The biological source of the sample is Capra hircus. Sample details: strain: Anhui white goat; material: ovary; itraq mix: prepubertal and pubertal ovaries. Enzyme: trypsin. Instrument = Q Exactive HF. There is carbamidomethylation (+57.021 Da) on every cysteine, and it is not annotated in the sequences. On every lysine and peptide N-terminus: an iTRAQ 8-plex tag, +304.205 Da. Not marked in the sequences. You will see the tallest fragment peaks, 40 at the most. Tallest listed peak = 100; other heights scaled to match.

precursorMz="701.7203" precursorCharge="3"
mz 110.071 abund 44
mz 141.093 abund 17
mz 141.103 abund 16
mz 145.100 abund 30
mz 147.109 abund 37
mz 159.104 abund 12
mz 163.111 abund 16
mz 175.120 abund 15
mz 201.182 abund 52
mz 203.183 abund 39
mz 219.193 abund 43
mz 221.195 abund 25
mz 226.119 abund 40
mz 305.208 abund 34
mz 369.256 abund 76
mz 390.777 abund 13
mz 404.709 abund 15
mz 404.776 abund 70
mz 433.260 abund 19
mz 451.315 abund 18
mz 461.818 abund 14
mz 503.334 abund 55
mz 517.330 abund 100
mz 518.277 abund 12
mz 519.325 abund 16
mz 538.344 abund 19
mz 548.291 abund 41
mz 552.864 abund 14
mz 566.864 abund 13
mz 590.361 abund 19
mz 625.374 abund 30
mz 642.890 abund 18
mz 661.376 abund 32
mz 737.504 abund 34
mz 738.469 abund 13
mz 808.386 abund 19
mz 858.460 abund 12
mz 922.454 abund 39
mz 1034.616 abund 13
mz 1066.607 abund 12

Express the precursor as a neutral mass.
Neutral mass: 2102.139 Da; formula: (m/z − 1.00728) × 3.

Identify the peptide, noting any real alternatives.
  QDLM[Oxidation]NIAGTTLSSK: almost certain, 99%

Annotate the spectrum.
m/z 305.21: tag ion
m/z 433.26: b1
m/z 451.32: y1
m/z 538.34: y2
m/z 548.29: b2
m/z 625.37: y3
m/z 661.38: b3
m/z 738.47: y4
m/z 858.46: b5-CH4SO
m/z 922.45: b5

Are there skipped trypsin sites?
No, none.

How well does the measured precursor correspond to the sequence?
Error in ppm: -5.3 (calculated m/z 701.7240).